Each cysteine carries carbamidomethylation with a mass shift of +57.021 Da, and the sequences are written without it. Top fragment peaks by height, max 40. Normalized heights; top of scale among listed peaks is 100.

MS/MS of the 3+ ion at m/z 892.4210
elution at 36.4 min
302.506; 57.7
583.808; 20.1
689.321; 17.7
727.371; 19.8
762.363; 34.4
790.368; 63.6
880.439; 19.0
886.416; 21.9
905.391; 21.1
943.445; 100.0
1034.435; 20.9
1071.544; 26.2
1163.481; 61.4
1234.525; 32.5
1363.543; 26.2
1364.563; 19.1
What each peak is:
b10-H2O²⁺: 583.81
y6: 689.32
b6: 727.37
y7: 790.37
p-H2O³⁺: 886.42
y8: 905.39
b8: 943.45
y9: 1034.44
b9: 1071.54
y10: 1163.48
y11: 1234.53
y12: 1363.54
Top hit: ARQEIESEKLQEAEEDTGNDVER
Estimated confidence: 0.90
PTMs: none
Monoisotopic mass: 2674.2318 Da
Precursor mass error: +3.5 ppm
Explained intensity: 77%
Bonds covered: 10 of 22
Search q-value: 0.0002
Observed mass: 2674.241 Da
Order not fixed by the main ion series: A1-E6, S7-E8, L10-Q11, G18-R23

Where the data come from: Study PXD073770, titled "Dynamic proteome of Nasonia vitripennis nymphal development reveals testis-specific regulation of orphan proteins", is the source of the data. The sample was taken from Nasonia vitripennis. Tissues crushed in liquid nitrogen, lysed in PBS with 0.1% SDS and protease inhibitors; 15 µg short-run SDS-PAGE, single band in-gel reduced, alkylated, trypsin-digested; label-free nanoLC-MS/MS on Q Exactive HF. The proteins underwent trypsin digestion. These spectra were measured on Q Exactive HF.